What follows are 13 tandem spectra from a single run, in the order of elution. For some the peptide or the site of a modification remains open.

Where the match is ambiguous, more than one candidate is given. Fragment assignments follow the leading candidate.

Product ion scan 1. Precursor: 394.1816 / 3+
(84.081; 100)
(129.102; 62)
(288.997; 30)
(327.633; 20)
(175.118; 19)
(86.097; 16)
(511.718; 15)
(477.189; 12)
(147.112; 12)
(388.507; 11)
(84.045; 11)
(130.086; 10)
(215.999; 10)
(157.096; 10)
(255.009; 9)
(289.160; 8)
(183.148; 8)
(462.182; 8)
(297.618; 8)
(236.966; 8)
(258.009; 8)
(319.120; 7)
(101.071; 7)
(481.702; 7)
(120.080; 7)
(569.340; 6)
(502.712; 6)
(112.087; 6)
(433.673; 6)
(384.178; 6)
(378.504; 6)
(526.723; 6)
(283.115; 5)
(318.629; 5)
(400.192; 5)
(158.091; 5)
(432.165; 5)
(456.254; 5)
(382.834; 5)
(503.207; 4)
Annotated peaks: y1 +R = 175.12; y3 +GG = 289.16; y8 2+ = 433.67; y9 2+ +S = 477.19; y10 2+ +V = 526.72; b5 2+ = 283.12; y1-NH3 = 158.09; y4-NH3 = 400.19; parent-NH3 3+ = 388.51; immonium Q-NH3 = 84.05; immonium K-NH3 = 84.08; immonium Q = 101.07; immonium R-NH3 = 112.09
Assignment: KVSPDQAQGGR with a calcium ion in place of two protons (+37.947 Da) (unlocalised)
P(correct): 0.90
Observed mass: 1179.523 Da

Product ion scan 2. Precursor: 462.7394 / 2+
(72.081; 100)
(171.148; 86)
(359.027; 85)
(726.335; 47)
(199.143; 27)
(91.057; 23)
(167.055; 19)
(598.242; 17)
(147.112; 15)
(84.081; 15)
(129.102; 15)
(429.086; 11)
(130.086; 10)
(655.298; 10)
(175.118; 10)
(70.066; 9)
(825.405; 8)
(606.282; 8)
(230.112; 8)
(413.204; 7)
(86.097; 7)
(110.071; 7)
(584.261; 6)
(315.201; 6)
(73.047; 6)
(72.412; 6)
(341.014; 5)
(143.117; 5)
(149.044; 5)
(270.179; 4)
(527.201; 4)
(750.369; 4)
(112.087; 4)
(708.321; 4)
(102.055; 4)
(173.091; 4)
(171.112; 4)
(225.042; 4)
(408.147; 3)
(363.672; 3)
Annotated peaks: y1 +K = 147.11; y6 = 584.26; y7 +A = 655.30; y8 +A = 726.34; y8 2+ = 363.67; y9 +V = 825.41; y9 2+ = 413.20; b2 +VV = 199.14; b3 +A = 270.18; b7 = 606.28; y1-H2O = 129.10; y1-NH3 = 130.09; y8-H2O = 708.32; a2 = 171.15; internal-VA-CO = 143.12; internal-VA = 171.11; internal-AT = 173.09; immonium V = 72.08; immonium K-NH3 = 84.08
Assignment: VVAAGADATK, carrying a sodium ion in place of a proton (+21.982 Da) at an undetermined site
P(correct): 0.90
Source protein: CBS domain-containing protein (NITMOv2_1775, A0A0K2GB69) | Species: Nitrospira moscoviensis | Observed mass: 923.464 Da

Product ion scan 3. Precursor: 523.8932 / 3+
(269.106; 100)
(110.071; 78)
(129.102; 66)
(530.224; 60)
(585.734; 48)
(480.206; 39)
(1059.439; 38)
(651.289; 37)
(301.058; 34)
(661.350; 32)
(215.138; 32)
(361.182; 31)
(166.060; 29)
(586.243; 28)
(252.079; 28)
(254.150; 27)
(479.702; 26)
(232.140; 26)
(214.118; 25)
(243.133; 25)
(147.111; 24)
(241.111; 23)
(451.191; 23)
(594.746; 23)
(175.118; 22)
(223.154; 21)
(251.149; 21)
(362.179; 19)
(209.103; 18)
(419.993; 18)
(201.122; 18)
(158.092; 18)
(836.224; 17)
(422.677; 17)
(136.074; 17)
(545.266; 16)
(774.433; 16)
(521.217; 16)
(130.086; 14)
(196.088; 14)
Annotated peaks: y1 +R = 175.12; y2 +G = 232.14; y3 +E = 361.18; y7 2+ = 422.68; y8 2+ +G = 451.19; y9 2+ +G = 479.70; y10 +T = 1059.44; y10 2+ = 530.22; y11 2+ +E = 594.75; y12 2+ +L = 651.29; b2 +MH = 269.11; y1-NH3 = 158.09; y10-H2O 2+ = 521.22; y11-H2O 2+ = 585.73; a2 = 241.11; internal-LE-CO = 215.14; internal-HL-CO = 223.15; internal-LE = 243.13; internal-HL = 251.15; immonium H = 110.07
Assignment: MHLETGGSSH[Carbamidomethyl]DEGR
P(correct): 0.55
Also possible: MHLETGGSSHD[Carbamidomethyl]EGR (confidence 0.15); none of these (confidence 0.30)
Observed mass: 1568.658 Da

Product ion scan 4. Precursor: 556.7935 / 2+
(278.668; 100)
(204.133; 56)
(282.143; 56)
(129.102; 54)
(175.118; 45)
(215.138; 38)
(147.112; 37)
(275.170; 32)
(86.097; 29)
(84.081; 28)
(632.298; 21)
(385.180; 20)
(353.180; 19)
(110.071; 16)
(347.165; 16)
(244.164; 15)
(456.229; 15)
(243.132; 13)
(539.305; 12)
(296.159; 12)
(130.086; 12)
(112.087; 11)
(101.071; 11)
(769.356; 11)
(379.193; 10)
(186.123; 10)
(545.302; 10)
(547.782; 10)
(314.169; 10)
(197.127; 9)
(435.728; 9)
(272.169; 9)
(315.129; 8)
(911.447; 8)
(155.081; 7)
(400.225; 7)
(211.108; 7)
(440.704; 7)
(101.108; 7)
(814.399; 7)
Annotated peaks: y1 +R = 175.12; y5 = 545.30; y7 2+ +PD = 379.19; y8 +G = 814.40; y9 +P = 911.45; y9 2+ = 456.23; a1 = 101.11; immonium K-NH3 = 84.08; immonium R-NH3 = 112.09
Assignment: KAPGPDAEVAR as its M+2 isotope
P(correct): 0.80
Also possible: none of these (confidence 0.20)
Observed mass: 1111.572 Da (M+2 peak)

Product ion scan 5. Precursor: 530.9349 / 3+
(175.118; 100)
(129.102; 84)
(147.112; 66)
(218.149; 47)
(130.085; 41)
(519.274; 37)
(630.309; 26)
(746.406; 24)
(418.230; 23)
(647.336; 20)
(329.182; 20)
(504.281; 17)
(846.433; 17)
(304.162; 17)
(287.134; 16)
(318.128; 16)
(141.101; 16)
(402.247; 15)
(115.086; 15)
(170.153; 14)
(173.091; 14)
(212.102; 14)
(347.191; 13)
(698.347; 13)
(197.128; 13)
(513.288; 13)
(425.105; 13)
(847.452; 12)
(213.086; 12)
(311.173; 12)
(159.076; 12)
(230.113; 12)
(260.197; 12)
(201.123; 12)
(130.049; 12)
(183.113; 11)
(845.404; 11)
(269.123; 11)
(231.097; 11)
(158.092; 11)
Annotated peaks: y1 +K = 147.11; y2 +A = 218.15; y3 +E = 347.19; y4 +A = 418.23; y5 +T = 519.27; y6 +Q = 647.34; y7 +V = 746.41; b7 = 845.40; y1-H2O = 129.10; y1-NH3 = 130.09; y2-NH3 = 201.12; y3-H2O = 329.18; y6-NH3 = 630.31; b6-H2O = 698.35; internal-TA = 173.09; internal-TQ-H2O = 212.10; internal-ET-H2O = 213.09; internal-TQ = 230.11; internal-ET = 231.10
Assignment: [Carbamidomethyl]-KAETQTEVQTAEAK
P(correct): 0.30
Also possible: KAE[Carbamidomethyl]TQTEVQTAEAK (confidence 0.20); KAETQTE[Carbamidomethyl]VQTAEAK (confidence 0.10); K[Carbamidomethyl]AETQTEVQTAEAK (confidence 0.05); none of these (confidence 0.35)
Observed mass: 1589.783 Da

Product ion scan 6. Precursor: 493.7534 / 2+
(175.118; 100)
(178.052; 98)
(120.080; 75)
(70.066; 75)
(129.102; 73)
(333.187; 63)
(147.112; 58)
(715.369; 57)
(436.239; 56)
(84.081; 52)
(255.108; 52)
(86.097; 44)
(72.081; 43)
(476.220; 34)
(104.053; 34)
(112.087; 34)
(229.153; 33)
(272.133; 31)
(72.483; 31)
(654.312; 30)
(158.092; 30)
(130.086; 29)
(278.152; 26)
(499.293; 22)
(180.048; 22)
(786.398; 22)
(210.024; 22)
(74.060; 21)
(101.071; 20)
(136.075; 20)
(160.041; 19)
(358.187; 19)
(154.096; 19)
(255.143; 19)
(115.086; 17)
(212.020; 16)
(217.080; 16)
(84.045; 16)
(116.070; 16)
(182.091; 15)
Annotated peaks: y1 +R = 175.12; y3 +TG = 333.19; y7 = 715.37; y7 2+ = 358.19; y8 2+ +R = 436.24; b2 +DR = 272.13; b6 = 654.31; y1-NH3 = 158.09; b2-NH3 = 255.11; immonium P = 70.07; immonium T = 74.06; immonium L/I = 86.10; immonium R-NH3 = 112.09
Assignment: DRPLGDTGR
P(correct): 0.98
PTMs: none | Molecular formula: C39H67N15O15 | Calculated monoisotopic mass: 985.4941 Da | Explained intensity: 41% | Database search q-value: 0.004 | Source protein: HEAT repeat domain-containing protein (NITMOv2_4500, A0A0K2GJ22) | Species: Nitrospira moscoviensis | Observed mass: 985.492 Da | Residues the ladder does not order: P3-D6, T7-G8

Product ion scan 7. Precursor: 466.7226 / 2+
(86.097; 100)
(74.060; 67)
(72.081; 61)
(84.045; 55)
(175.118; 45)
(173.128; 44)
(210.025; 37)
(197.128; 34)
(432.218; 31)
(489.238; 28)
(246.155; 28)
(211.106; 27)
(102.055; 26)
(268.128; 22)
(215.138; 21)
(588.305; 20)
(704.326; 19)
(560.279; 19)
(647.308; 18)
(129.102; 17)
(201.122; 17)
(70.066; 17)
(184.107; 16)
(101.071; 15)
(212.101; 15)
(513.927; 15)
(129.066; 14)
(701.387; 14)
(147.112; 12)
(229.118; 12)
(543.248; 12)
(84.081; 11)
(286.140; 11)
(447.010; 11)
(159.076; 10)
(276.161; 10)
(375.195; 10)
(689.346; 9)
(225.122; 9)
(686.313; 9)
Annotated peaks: y1 +R = 175.12; y2 +A = 246.16; y3 +E = 375.20; y4 +G = 432.22; y5 +Q = 560.28; y6 +S = 647.31; y7 +G = 704.33; b2 +[Formyl]-VT = 229.12; b3 +G = 286.14; y5-NH3 = 543.25; y7-H2O = 686.31; b2-H2O = 211.11; b3-H2O = 268.13; a2 = 201.12; immonium V = 72.08; immonium T = 74.06; immonium E-H2O = 84.05; immonium Q = 101.07; immonium E = 102.06
Assignment: [Formyl]-VTGSQGEAR
P(correct): 0.85
Also possible: none of these (confidence 0.15)
PTMs: formylation on the N-terminus | Molecular formula: C36H61N13O16 | Calculated monoisotopic mass: 931.4359 Da | Explained intensity: 52% | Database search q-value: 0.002 | Source protein: Cyanate hydratase (cynS, A0A0K2GAS4) | Species: Nitrospira moscoviensis | Observed mass: 931.431 Da | Residues the ladder does not order: V1-T2

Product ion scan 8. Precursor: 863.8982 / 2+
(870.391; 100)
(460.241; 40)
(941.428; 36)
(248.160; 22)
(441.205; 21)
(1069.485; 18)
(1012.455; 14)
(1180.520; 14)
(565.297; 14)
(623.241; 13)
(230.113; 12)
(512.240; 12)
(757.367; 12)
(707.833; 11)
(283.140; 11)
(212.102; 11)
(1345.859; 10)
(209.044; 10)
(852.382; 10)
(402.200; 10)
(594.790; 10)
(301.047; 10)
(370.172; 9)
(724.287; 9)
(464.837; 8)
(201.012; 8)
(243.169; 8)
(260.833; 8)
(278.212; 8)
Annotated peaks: y2 +TK = 248.16; y10 = 870.39; y11 +A = 941.43; y12 +A = 1012.46; y13 +G = 1069.49; b3 +AAS = 230.11; b5 +AT = 402.20; y10-H2O = 852.38; y14-NH3 = 1180.52; b3-H2O = 212.10; b4-H2O = 283.14; b6-H2O = 441.21; b7-H2O = 512.24
Assignment: AASATGAQGAAPGGN[Ammonia-loss]GAGETK
P(correct): 0.35
Also possible: none of these (confidence 0.65)
Observed mass: 1725.782 Da

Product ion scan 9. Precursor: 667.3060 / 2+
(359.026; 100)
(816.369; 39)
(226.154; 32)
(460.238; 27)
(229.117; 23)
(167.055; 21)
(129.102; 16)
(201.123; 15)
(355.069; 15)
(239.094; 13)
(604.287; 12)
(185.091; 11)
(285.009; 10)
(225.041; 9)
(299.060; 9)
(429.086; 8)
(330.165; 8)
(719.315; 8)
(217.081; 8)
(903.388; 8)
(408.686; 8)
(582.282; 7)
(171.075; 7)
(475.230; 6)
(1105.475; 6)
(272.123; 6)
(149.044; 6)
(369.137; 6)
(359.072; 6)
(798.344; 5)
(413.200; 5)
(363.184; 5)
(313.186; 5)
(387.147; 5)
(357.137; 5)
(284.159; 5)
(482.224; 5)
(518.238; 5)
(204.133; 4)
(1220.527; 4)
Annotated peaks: y3 +KSE = 363.18; y4 +P = 460.24; y6 +GS = 604.29; y7 +N[Deamidated] = 719.32; y8 +P = 816.37; y8 2+ = 408.69; y9 +S = 903.39; y11 +TT = 1105.48; y12 +D = 1220.53; b2 +ID = 229.12; b3 +T = 330.17; b5 +TS = 518.24; y2-H2O = 217.08; y8-H2O = 798.34; b4-H2O = 413.20; a2 = 201.12; internal-SPK = 313.19; internal-SPN[Deamidated]G = 357.14; internal-PN[Deamidated]GSPK = 582.28
Assignment: IDTTSPN[Deamidated]GSPKSE
P(correct): 0.99
PTMs: deamidation on N7 | Molecular formula: C54H88N14O25 | Calculated monoisotopic mass: 1332.6045 Da | Explained intensity: 41% | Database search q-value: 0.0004 | Source protein: DNA-directed RNA polymerase subunit alpha (rpoA, A0A0K2G9L2) | Species: Nitrospira moscoviensis | Observed mass: 1332.597 Da | Residues the ladder does not order: G8-S9, K11-E13

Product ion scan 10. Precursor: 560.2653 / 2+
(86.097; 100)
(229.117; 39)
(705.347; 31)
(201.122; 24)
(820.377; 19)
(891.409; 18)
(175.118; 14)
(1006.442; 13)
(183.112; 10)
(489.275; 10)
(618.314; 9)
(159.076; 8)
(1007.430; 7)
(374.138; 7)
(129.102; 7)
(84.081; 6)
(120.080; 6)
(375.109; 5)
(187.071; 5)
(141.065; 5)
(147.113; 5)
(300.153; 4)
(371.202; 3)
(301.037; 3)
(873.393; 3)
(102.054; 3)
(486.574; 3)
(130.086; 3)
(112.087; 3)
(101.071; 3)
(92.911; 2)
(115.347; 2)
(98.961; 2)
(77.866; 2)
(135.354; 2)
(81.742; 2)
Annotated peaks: y1 +R = 175.12; y4 +TNV = 489.28; y5 +E = 618.31; y6 +S = 705.35; y7 +N[Deamidated] = 820.38; y8 +A = 891.41; y9 +D = 1006.44; b2 +ID = 229.12; b3 +A = 300.15; y3-NH3 = 371.20; y8-H2O = 873.39; a2 = 201.12; internal-DA-CO = 159.08; internal-DA = 187.07; immonium L/I = 86.10; immonium E = 102.05; immonium R-NH3 = 112.09
Assignment: IDAN[Deamidated]SETNVR
P(correct): 0.99
PTMs: deamidation on N4 | Molecular formula: C44H74N14O20 | Calculated monoisotopic mass: 1118.5204 Da | Explained intensity: 79% | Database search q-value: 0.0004 | Source protein: Succinate dehydrogenase/fumarate reductase, flavoprotein subunit (sdhA or nadB, A0A0K2G833) | Species: Nitrospira moscoviensis | Observed mass: 1118.516 Da | Residues the ladder does not order: T7-V9

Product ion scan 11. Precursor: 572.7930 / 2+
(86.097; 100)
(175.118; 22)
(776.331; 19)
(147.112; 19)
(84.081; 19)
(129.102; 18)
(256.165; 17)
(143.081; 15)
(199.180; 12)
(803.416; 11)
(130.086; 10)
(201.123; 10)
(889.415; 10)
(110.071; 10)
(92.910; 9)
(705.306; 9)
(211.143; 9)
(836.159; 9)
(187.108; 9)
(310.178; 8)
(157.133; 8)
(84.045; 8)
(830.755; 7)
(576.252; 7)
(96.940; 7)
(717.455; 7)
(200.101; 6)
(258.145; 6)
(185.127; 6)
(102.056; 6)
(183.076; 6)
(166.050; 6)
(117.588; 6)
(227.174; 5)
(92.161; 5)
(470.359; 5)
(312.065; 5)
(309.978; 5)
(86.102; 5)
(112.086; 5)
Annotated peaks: y1 +K = 147.11; y4 +D[Carbamidomethyl]QE = 576.25; y5 +E = 705.31; y6 +A = 776.33; y7 +L = 889.42; b2 +AA = 143.08; b3 +L = 256.17; y1-H2O = 129.10; y1-NH3 = 130.09; y2-H2O = 258.15; internal-AL-CO = 157.13; internal-AL = 185.13; internal-LL-CO = 199.18; internal-LL = 227.17; immonium E-H2O = 84.05; immonium K-NH3 = 84.08; immonium L/I = 86.10; immonium E = 102.06
Assignment: AALLAED[Carbamidomethyl]QEK
P(correct): 0.55
Also possible: AALLAEDQE[Carbamidomethyl]K (confidence 0.10); AALLAE[Carbamidomethyl]DQEK (confidence 0.10); none of these (confidence 0.25)
Observed mass: 1143.571 Da

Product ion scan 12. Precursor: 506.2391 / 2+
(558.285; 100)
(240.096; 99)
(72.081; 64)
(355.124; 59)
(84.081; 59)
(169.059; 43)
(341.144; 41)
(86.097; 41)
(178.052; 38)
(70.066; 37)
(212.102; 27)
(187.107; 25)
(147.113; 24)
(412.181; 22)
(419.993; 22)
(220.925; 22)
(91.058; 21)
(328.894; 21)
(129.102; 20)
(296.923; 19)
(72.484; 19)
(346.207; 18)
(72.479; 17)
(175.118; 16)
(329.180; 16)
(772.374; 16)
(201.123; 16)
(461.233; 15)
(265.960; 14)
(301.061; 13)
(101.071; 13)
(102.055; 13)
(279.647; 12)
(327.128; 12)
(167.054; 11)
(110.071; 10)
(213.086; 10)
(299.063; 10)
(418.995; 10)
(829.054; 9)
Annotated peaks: y1 +K = 147.11; y3 +QA = 346.21; y4 +D = 461.23; y5 +P = 558.29; y5 2+ = 279.65; y6 2+ +V = 329.18; y7 +D = 772.37; b2 +AN[Ammonia-loss] = 169.06; b3 +A = 240.10; b4 +D = 355.12; y1-H2O = 129.10; y2-NH3 = 201.12; a3 = 212.10; a4 = 327.13; internal-PD = 213.09; internal-PDQ = 341.14; internal-PDQA = 412.18; immonium P = 70.07; immonium V = 72.08; immonium K-NH3 = 84.08; immonium Q = 101.07
Assignment: AN[Ammonia-loss]ADVPDQAK
P(correct): 0.75
Also possible: none of these (confidence 0.25)
Observed mass: 1010.464 Da

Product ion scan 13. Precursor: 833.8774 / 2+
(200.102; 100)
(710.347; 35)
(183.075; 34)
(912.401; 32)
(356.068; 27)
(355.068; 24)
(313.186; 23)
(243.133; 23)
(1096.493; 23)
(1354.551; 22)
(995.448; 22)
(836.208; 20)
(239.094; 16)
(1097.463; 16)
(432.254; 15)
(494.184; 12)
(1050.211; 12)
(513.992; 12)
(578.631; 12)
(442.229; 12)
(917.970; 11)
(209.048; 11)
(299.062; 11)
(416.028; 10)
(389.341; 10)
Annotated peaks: y3 +REK = 432.25; y5 +YD = 710.35; y7 +SD = 912.40; y8 +T[Dehydrated] = 995.45; y9 +T = 1096.49; y11 +EE = 1354.55; b2 +AQ = 200.10; b3 +I = 313.19; b4 +E = 442.23; b2-NH3 = 183.08; internal-IE = 243.13
Assignment: AQIEETT[Dehydrated]SDYDREK
P(correct): 0.75
Also possible: AQIEETTSD[Dehydrated]YDREK (confidence 0.05); AQIEET[Dehydrated]TSDYDREK (confidence 0.05)
Source protein: Chaperonin GroEL (groEL, A0A0K2G9S5) | Species: Nitrospira moscoviensis | Observed mass: 1665.740 Da

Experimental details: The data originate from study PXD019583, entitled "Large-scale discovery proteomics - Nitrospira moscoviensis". In terms of species, the sample is from Nitrospira moscoviensis. Recorded for this sample: run type: fraction series; strain: M-1; genome: NZ_CP011801.1; material: cells; medium: NOB mineral salts medium with nitrite; setting: membrane bioreactor, steady state; extract: soluble protein fraction, high pH reversed-phase fractionated; fraction: high pH fraction 1. The enzyme used for digestion was trypsin. Instrument: Q Exactive.